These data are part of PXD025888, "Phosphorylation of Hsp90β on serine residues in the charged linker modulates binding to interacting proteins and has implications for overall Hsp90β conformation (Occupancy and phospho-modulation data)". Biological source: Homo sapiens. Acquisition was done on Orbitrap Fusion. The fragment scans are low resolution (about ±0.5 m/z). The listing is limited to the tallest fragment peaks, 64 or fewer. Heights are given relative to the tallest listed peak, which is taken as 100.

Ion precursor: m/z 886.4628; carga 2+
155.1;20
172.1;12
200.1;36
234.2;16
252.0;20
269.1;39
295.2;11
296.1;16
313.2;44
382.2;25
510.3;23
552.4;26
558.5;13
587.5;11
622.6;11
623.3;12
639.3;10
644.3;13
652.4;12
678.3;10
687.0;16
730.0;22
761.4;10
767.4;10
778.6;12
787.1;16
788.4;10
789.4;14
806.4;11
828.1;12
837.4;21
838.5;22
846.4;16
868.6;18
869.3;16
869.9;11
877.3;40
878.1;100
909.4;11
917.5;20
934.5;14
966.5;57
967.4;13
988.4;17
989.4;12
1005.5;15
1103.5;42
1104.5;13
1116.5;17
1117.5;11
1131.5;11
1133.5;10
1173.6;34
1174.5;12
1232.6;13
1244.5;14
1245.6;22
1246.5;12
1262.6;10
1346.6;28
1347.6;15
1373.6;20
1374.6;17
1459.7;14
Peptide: QALLNEHGAAQEQLNK[+8.0142] [confident, 99%]
Theoretical neutral mass: 1770.9104 Da
Precursor error: +0.4 ppm
Explained intensity: 67%
Cleavages seen: 14 of 15
Taxon: Homo sapiens
Neutral mass: 1770.911 Da
Fragment matches:
155.1;20 [y1]
172.1;12 [a2]
200.1;36 [b2]
234.2;16 [none]
252.0;20 [none]
269.1;39 [y2]
295.2;11 [b3-H2O]
296.1;16 [b3-NH3]
313.2;44 [b3]
382.2;25 [y3]
510.3;23 [y4]
552.4;26 [y10(2+)]
558.5;13 [none]
587.5;11 [none]
622.6;11 [none]
623.3;12 [none]
639.3;10 [y5]
644.3;13 [none]
652.4;12 [b6-NH3]
678.3;10 [none]
687.0;16 [none]
730.0;22 [none]
761.4;10 [none]
767.4;10 [y6]
778.6;12 [none]
787.1;16 [y14(2+)]
788.4;10 [b7-H2O]
789.4;14 [b7-NH3]
806.4;11 [b7]
828.1;12 [none]
837.4;21 [none]
838.5;22 [y7]
846.4;16 [b8-NH3]
868.6;18 [none]
869.3;16 [none]
869.9;11 [none]
877.3;40 [parent-H2O(2+)]
878.1;100 [none]
909.4;11 [y8]
917.5;20 [b9-NH3]
934.5;14 [b9]
966.5;57 [y9]
967.4;13 [y9 iso1]
988.4;17 [b10-NH3]
989.4;12 [b10-NH3 iso1]
1005.5;15 [b10]
1103.5;42 [y10]
1104.5;13 [y10 iso1]
1116.5;17 [b11-NH3]
1117.5;11 [b11-NH3 iso1]
1131.5;11 [none]
1133.5;10 [b11]
1173.6;34 [none]
1174.5;12 [none]
1232.6;13 [y11]
1244.5;14 [b12-H2O]
1245.6;22 [b12-NH3]
1246.5;12 [b12-NH3 iso1]
1262.6;10 [b12]
1346.6;28 [y12]
1347.6;15 [y12 iso1]
1373.6;20 [b13-NH3]
1374.6;17 [b13-NH3 iso1]
1459.7;14 [y13]